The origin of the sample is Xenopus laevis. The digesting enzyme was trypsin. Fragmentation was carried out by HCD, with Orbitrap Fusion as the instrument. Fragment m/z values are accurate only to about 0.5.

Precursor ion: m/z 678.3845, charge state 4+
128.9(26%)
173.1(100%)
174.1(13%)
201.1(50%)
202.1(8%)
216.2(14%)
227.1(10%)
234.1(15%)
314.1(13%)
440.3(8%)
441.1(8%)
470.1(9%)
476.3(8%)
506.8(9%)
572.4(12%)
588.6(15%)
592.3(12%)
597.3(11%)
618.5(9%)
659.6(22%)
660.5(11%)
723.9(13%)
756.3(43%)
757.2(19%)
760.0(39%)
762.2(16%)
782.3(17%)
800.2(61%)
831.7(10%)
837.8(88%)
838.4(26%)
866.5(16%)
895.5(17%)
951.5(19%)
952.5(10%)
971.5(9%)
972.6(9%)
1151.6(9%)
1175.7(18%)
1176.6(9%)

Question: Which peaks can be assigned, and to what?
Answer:
173.1  a2
201.1  b2
216.2  y2-H2O
234.1  y2
314.1  b3
440.3  y13+++
572.4  y5
588.6  y11++
659.6  y13++ or y6
723.9  y14++ or b14-H2O++
756.3  y7
757.2  y7 isotope
762.2  y22+++
800.2  y23+++ or y16-H2O++
837.8  y24+++
838.4  a8
866.5  b8 or y17++
951.5  a9
971.5  y9
1151.6  b11
1175.7  y11
1176.6  y11 isotope

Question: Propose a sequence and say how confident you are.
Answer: SLLLSRPVLDGLEAAGFSKPSPIQSK - 99%

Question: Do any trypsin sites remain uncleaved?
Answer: There are none.

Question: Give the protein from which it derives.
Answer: RNA helicase (ddx20.L, A0A1L8HF67), residues 27 to 52.